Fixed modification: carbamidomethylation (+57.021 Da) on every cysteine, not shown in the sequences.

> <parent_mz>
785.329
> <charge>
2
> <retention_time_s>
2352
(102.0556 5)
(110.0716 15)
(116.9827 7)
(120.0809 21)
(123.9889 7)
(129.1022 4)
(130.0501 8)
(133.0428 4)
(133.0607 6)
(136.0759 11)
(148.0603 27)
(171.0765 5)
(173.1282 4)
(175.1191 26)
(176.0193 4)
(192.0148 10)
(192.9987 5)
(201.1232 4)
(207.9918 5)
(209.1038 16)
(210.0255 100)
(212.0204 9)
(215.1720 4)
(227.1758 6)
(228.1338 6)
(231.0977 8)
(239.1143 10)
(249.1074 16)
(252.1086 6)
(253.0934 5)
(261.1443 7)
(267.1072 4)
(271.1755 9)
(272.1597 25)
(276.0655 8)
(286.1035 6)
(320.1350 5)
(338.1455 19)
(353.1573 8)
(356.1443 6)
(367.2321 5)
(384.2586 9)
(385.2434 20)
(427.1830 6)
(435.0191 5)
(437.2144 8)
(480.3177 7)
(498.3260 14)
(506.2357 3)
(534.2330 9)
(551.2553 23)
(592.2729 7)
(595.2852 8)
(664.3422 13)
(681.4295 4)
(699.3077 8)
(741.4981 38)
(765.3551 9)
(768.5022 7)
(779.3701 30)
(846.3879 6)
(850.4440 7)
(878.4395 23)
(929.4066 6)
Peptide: AHEPTYFTVDCTE (confidence 99%)
Modifications: only the fixed ones | Chemical formula: C68H96N16O25S | Calculated monoisotopic mass: 1568.6453 Da | Protein match: Filamin-A (Flna, Q8BTM8) | Residues: 786-798 | Observed mass: 1568.643 Da
Peak identities:
y1	148.06
y2	249.11
b2	209.10
b3	338.15
b6	699.31
b7	846.39
y1-H2O	130.05
y2-H2O	231.10
b3-H2O	320.14
b8-H2O	929.41
E immonium	102.06
H immonium	110.07
F immonium	120.08
C(cam) immonium	133.04
Y immonium	136.08

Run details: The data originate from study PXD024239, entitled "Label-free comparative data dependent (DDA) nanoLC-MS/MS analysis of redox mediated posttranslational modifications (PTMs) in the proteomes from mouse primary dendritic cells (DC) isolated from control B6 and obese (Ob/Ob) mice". The sample under study is from Mus musculus. The digestion used trypsin. For these measurements the instrument was Q Exactive HF.